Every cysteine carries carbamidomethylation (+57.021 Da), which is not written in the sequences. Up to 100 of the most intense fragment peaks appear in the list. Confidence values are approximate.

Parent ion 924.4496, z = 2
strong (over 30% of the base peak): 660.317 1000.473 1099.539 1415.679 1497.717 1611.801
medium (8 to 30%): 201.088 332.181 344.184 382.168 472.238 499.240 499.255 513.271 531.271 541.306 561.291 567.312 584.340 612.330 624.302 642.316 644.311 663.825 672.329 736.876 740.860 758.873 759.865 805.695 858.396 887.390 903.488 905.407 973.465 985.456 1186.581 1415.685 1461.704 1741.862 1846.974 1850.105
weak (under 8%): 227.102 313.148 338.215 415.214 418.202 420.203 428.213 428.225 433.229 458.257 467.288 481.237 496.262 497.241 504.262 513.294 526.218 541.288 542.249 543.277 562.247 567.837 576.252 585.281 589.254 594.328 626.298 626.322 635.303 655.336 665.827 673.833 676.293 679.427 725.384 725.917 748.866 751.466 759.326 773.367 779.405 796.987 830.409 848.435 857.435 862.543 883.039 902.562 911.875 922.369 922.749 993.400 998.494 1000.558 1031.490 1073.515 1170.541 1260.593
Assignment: AGLADAICDLVSTGATLEA (very high, 99%)
Modified residues: only the fixed ones
Molecular formula: C77H130N20O30S
Monoisotopic mass: 1846.8982 Da
Share of listed intensity explained: 29%
Bond coverage: 11 of 18
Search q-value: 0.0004
Neutral mass: 1846.885 Da
Cleavage: one end was not made by the enzyme
Residues the ladder does not order: A1-D5, C8-D9, L17-A19
Peak identities: [(201.088, "y2-H2O"), (332.181, "y3"), (344.184, "int(TLE)"), (415.214, "y4-H2O"), (428.213, "b5"), (433.229, "y4"), (481.237, "b6-H2O"), (499.255, "b6"), (504.262, "y5"), (543.277, "y6-H2O"), (561.291, "y6"), (584.340, "a7"), (594.328, "b7-H2O"), (612.330, "b7"), (848.435, "y9"), (887.390, "b9"), (1000.473, "b10"), (1099.539, "b11"), (1186.581, "b12"), (1415.685, "b15"), (1611.801, "b17-H2O")]

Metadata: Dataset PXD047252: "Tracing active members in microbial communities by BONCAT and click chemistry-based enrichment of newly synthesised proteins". Organisms in this study: Saccharomyces cerevisiae and Escherichia coli str. K-12 substr. W3110. Sample conditions: extract: newly synthesised protein eluate (amino acid-blocked streptavidin beads). The peptides come from proteins digested with trypsin. Instrument: Bruker Daltonics timsTOF series.